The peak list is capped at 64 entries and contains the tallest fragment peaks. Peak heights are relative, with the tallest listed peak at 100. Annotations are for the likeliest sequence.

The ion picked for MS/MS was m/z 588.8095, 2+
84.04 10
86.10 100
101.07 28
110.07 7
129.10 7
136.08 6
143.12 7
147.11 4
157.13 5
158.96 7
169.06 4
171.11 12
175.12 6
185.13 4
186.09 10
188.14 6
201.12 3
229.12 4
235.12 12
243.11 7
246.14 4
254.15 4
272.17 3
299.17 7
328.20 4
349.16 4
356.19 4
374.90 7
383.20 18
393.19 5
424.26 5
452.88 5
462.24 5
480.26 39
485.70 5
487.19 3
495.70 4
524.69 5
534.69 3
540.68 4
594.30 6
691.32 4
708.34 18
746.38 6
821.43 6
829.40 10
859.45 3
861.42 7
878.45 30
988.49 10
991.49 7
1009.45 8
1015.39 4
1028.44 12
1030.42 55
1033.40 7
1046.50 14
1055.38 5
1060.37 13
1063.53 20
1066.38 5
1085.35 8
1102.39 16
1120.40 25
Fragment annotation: 86.10: immonium L/I, 480.26: y4, 878.45: y8, 101.07: immonium Q, 1063.53: y10, 708.34: y6, 383.20: y3, 1046.50: y10-NH3, 171.11: b2, 235.12: int(PH), 186.09: int(GQ), 84.04: immonium Q-NH3, 861.42: y8-NH3, 110.07: immonium H, 299.17: b3, 143.12: a2, 243.11: int(GQG), 821.43: y7, 594.30: y5, 462.24: y4-H2O, 246.14: y2, 229.12: y2-NH3, 356.19: b4, 328.20: a4, 349.16: int(NPH), 691.32: y6-NH3
First choice: IGQGLNNPHNL
Conf.: 99%
Elemental formula: C50H81N17O16; Calculated mass: 1175.6047 Da; Precursor mass error: -0.2 ppm; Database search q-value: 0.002; Organism: Candidatus Nitrosocaldus; Measured neutral mass: 1175.604 Da; Specificity: one end was not made by the enzyme

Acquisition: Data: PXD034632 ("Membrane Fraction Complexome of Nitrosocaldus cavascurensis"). organism=Candidatus Nitrosocaldus cavascurensis. Recorded for this sample: material: cell membrane fraction; medium: freshwater medium with 1 mM ammonium chloride and 1 mM pyruvate; setting: bioreactor batch culture at 68 °C, pH 7.0; extract: n-dodecyl-beta-D-maltoside solubilized membrane proteins, blue-native PAGE gel bands. The protease used was trypsin. Measured on Q Exactive HF. The peak lists were processed by MaxQuant, which moves fragments of known charge to their 1+ m/z.